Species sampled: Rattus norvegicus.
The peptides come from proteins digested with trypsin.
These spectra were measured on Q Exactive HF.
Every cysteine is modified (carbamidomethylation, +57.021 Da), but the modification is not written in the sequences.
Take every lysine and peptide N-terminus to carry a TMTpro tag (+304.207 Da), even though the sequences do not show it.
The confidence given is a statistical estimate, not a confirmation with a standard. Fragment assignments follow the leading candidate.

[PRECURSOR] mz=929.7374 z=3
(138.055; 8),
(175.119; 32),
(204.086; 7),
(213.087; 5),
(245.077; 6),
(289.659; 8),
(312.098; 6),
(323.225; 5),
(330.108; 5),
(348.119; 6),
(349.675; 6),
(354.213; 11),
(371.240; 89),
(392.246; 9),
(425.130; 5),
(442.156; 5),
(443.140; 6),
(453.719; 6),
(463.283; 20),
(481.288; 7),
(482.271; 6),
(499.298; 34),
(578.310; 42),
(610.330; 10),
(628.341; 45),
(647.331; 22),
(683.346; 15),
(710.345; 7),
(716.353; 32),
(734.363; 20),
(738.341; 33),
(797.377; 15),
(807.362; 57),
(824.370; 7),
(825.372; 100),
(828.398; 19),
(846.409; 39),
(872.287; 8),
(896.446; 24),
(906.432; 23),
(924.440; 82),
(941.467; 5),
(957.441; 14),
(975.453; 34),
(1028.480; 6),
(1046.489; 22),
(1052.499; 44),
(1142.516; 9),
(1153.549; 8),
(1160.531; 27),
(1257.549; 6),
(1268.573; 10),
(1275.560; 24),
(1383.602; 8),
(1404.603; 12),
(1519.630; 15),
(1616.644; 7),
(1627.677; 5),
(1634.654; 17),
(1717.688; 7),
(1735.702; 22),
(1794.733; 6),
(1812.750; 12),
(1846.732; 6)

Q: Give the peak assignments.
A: b5 825.372 | y3 371.240 | b6 924.440 | b5-H2O 807.362 | y5 628.341 | b7 1052.499 | b3 578.310 | y6 846.409 | y7 975.453 | y4 499.298 | b4 738.341 | y1 175.119 | y9 1160.531 | a6 896.446 | y10 1275.560 | b6-H2O 906.432 | y8 1046.489 | y14 1735.702 | b2 463.283 | y6-H2O 828.398 | y13 1634.654 | y12 1519.630 | a5 797.377 | y7-H2O 957.441 | y11 1404.603 | b14 1812.750 | y3-NH3 354.213 | y5-H2O 610.330 | b9 1268.573 | b1 392.246 | y9-H2O 1142.516 | b10 1383.602 | b8 1153.549 | y14-H2O 1717.688 | y13-H2O 1616.644 | y4-H2O 481.288 | a4 710.345 | b14-H2O 1794.733 | internal DE 245.077 | y8-H2O 1028.480 | y15-NH3 1846.732 | y4-NH3 482.271 | y10-H2O 1257.549 | internal EW(+31.99) 348.119 | b12 1627.677 | internal EW(+31.99)-H2O 330.108

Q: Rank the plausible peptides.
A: SADCSVQTDDEDNAEW(+31.99)EQPVR
Certainty: fairly confident, 90%

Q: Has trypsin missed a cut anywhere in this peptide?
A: Zero.

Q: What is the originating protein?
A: Protein bassoon (Bsn, O88778), residues 2601 to 2621.

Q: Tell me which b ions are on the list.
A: b1, b2, b3, b4, b5, b6, b7, b8, b9, b10, b12 and b14.

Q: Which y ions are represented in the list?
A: y1, y3, y4, y5, y6, y7, y8, y9, y10, y11, y12, y13 and y14.